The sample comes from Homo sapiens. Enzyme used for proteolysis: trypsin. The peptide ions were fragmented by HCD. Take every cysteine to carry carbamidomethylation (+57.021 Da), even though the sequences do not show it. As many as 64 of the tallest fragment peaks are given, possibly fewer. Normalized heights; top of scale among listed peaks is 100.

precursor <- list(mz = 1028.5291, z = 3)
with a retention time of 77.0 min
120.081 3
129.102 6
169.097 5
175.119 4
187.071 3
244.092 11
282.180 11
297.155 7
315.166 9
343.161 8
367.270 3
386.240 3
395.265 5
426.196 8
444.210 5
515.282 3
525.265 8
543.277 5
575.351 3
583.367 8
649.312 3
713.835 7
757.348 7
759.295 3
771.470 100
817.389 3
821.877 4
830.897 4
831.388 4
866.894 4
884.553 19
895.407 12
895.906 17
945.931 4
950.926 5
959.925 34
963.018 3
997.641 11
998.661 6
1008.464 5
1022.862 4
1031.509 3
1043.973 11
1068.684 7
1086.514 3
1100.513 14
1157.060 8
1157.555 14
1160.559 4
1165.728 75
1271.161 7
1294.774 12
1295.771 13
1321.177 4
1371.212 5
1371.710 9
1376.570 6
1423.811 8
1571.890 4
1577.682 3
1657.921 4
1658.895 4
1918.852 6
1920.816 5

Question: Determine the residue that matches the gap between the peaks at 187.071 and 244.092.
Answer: The step is 57.021; glycine (G) has residue mass 57.021 and matches it.

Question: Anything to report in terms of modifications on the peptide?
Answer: Modifications to report: none.

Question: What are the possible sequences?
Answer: ADGVTVTCKVEHESFEEPALIPVTLSVR [secure, 99%]

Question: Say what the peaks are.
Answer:
175.119 y1
575.351 y5
771.470 y7
386.240 y7++
884.553 y8
997.641 y9
1068.684 y10
1165.728 y11
583.367 y11++
1294.774 y12
1423.811 y13
1657.921 y15
1271.161 y22++
1371.212 y24++
187.071 b2
244.092 b3
343.161 b4
444.210 b5
543.277 b6
1031.509 b10
1160.559 b11
649.312 b12++
713.835 b13++
757.348 b14++
895.407 b16++
1918.852 b17
959.925 b17++
1008.464 b18++
1043.973 b19++
1100.513 b20++
1157.060 b21++
426.196 b5-H2O
525.265 b6-H2O
821.877 b15-H2O++
950.926 b17-H2O++
315.166 a4
515.282 a6
1022.862 precursor-NH3+++
169.097 int(PA)
282.180 int(PAL)
395.265 int(PALI)
120.081 Imm-F
895.906 b16++ 13C
1157.555 b21++ 13C
1295.771 y12 13C
1371.710 y24++ 13C

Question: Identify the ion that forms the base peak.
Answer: mz=771.470; ion=y7; description=the last 7 residues (PVTLSVR), charge 1+

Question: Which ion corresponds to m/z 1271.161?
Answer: The identity of the m/z 1271.161 peak is y22++: the last 22 residues (TCKVEHESFEEPALIPVTLSVR), charge 2+.

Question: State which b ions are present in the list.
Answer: b2, b3, b4, b5, b6, b10, b11, b12, b13, b14, b16, b17, b18, b19, b20 and b21.

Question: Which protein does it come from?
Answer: Nectin-2 (NECTIN2, Q92692), residues 231 to 258.